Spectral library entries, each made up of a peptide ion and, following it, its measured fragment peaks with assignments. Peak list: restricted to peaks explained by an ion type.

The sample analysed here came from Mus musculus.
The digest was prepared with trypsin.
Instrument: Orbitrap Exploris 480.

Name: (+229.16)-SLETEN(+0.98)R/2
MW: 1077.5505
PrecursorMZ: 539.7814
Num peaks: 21
112.087 12 imm R-NH3
158.092 17 y1-NH3
175.119 100 y1
230.170 45 cleaved tag
273.119 14 y2-NH3
289.207 7 a1
290.146 46 y2
317.202 25 b1
402.290 7 a2
430.287 21 b2
503.209 6 y4-NH3
520.232 19 y4
530.774 6 precursor-H2O^2
531.333 13 a3
559.328 53 b3
632.382 9 a4
642.372 15 b4-H2O
649.277 7 y5
660.376 27 b4
762.361 13 y6
789.420 25 b5
Confidence in the match: 0.99

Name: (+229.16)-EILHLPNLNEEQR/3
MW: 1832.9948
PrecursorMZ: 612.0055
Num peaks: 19
110.071 81 imm H
175.119 7 y1
184.108 4 int PN-CO
212.103 12 int PN
230.172 4 cleaved tag
303.178 6 y2
325.189 5 int LPN
359.211 14 b1
361.725 11 b4^2
444.305 7 a2
472.297 48 b2
557.391 10 a3
585.381 100 b3
675.304 6 y5
694.447 11 a4
722.440 17 b4
788.386 8 y6
902.431 8 y7
999.477 48 y8
Confidence in the match: 0.99

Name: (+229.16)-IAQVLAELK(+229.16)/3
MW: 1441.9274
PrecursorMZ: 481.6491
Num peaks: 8
230.170 10 cleaved tag
376.277 32 y1
414.294 24 b2
489.361 32 y2
542.350 100 b3
618.406 8 y3
641.419 43 b4
689.441 24 y4
Confidence in the match: 0.99

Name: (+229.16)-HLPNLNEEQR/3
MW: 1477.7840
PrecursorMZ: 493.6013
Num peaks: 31
112.087 2 imm R-NH3
158.092 4 y1-NH3
175.119 15 y1
212.103 18 int PN
228.134 2 int NL
230.170 27 cleaved tag
240.660 3 b2^2
244.093 3 int NE
286.151 9 y2-NH3
303.177 24 y2
325.187 3 int LPN
339.234 19 a1
367.229 100 b1
373.134 2 int NEE
414.208 3 y3-H2O
432.221 11 y3
452.319 13 a2
480.313 85 b2
543.252 7 y4-H2O
561.262 16 y4
577.365 5 b3
658.276 11 y5-NH3
663.412 15 a4
675.305 36 y5
691.409 41 b4
771.364 4 y6-NH3
788.390 17 y6
885.405 9 y7-NH3
902.429 18 y7
982.463 2 y8-NH3
999.488 6 y8
Confidence in the match: 0.99

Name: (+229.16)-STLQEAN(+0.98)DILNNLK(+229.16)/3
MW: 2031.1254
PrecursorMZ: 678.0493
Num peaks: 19
230.171 55 cleaved tag
231.062 7 int N(+0.98)D
302.099 9 int AN(+0.98)D
317.204 6 b1
376.278 61 y1
418.251 19 b2
489.357 28 y2
531.336 52 b3
603.403 18 y3
659.391 60 b4
700.417 21 y4-NH3
717.448 55 y4
760.436 7 a5
788.430 59 b5
813.505 15 y5-NH3
830.532 20 y5
859.472 16 b6
974.507 18 b7
1089.525 100 b8
Confidence in the match: 0.99

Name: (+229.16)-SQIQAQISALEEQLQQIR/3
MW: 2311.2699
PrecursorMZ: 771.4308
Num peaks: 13
175.119 28 y1
230.171 60 cleaved tag
288.202 14 y2
416.262 17 y3
445.263 66 b2
544.315 19 y4
558.343 28 b3
686.401 78 b4
757.439 100 b5
885.494 43 b6
914.509 32 y7
1043.560 31 y8
1314.702 29 y11
Confidence in the match: 0.99